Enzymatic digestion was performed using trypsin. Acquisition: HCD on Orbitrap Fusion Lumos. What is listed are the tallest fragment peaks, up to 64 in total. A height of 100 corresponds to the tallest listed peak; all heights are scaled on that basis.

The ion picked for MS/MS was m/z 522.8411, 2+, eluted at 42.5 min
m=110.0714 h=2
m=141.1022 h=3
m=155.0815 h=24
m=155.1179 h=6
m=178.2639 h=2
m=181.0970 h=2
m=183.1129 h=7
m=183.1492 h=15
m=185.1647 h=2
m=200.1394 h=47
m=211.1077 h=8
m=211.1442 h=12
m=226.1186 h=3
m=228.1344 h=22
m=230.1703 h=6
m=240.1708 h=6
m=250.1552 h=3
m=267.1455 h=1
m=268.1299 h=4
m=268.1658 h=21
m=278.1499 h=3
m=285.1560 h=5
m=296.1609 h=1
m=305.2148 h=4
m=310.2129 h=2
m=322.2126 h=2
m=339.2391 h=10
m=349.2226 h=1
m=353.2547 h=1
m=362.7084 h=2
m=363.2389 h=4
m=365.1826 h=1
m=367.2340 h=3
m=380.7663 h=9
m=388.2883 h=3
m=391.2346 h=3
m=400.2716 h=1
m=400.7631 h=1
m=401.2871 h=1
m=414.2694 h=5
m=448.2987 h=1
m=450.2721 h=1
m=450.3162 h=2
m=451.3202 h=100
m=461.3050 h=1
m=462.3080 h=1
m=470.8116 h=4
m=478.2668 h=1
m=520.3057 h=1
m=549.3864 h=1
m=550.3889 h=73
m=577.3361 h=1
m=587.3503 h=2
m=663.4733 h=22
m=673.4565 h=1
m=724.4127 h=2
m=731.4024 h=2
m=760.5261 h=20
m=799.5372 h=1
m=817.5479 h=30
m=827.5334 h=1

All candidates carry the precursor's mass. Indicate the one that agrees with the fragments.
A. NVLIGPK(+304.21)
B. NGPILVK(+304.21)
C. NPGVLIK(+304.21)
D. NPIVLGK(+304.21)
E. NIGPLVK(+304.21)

E, sequence NIGPLVK(+304.21). Matched fragment ions of the b and y series: 1 for A, 3 for B, 1 for C, 1 for D and 8 for E.

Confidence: near certain
Labelled peaks:
155.0815,int GP
183.1492,int PL-CO
200.1394,a_2
211.1077,b_2-NH3
211.1442,int PL
228.1344,b_2
267.1455,b_3-H2O
268.1299,b_3-NH3
268.1658,int IGP
285.1560,b_3
305.2148,intact tag
310.2129,int PLV
365.1826,b_4-NH3
367.2340,int GPLV
380.7663,y_4(2+)
400.7631,y_5-NH3(2+)
451.3202,y_1
478.2668,b_5-NH3
550.3889,y_2
577.3361,b_6-NH3
663.4733,y_3
760.5261,y_4
817.5479,y_5